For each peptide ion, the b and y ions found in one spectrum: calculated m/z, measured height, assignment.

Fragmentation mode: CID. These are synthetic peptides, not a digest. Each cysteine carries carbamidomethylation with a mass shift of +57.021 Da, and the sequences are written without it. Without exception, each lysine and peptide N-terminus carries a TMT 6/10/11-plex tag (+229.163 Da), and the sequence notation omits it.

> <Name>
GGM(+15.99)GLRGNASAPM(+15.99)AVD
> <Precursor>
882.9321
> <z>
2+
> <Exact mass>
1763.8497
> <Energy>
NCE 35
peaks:
	{530.282, 2} b9++
	{548.238, 21} y5
	{573.798, 5} b10++
	{609.317, 12} b11++
	{619.276, 3} y6
	{657.843, 5} b12++
	{661.354, 2} b5
	{711.329, 1} y14++
	{731.361, 20} b13++
	{766.879, 38} b14++
	{816.413, 100} b15++
	{817.455, 8} b6
	{988.520, 3} b8
	{1059.557, 7} b9
	{1104.510, 2} y11
	{1146.589, 9} b10
	{1217.594, 47} y12
	{1274.616, 2} y13
	{1478.673, 2} y15

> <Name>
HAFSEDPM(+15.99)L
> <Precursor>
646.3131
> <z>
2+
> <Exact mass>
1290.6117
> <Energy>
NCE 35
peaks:
	{279.137, 6} y2
	{367.229, 3} b1
	{376.190, 59} y3
	{438.266, 5} b2
	{458.722, 6} b6++
	{491.217, 9} y4
	{507.248, 10} b7++
	{580.766, 94} b8++
	{585.335, 9} b3
	{620.260, 2} y5
	{672.367, 4} b4
	{707.292, 3} y6
	{801.409, 14} b5
	{854.360, 2} y7
	{916.436, 100} b6
	{925.397, 1} y8
	{1013.489, 3} b7

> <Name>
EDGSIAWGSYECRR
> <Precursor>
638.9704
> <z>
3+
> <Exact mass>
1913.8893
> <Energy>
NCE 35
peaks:
	{246.129, 21} y3++
	{331.220, 5} y2
	{359.213, 5} b1
	{392.182, 2} y5++
	{435.698, 5} y6++
	{464.209, 12} y7++
	{474.240, 47} b2
	{491.251, 5} y3
	{531.261, 9} b3
	{557.248, 9} y8++
	{592.767, 9} y9++
	{618.293, 67} b4
	{620.293, 35} y4
	{649.309, 2} y10++
	{692.825, 12} y11++
	{721.336, 100} y12++
	{731.377, 28} b5
	{778.849, 16} y13++
	{783.357, 5} y5
	{802.414, 60} b6
	{870.389, 12} y6
	{870.896, 53} b13++
	{927.410, 5} y7
	{988.494, 7} b7
	{1045.515, 2} b8
	{1424.653, 9} b11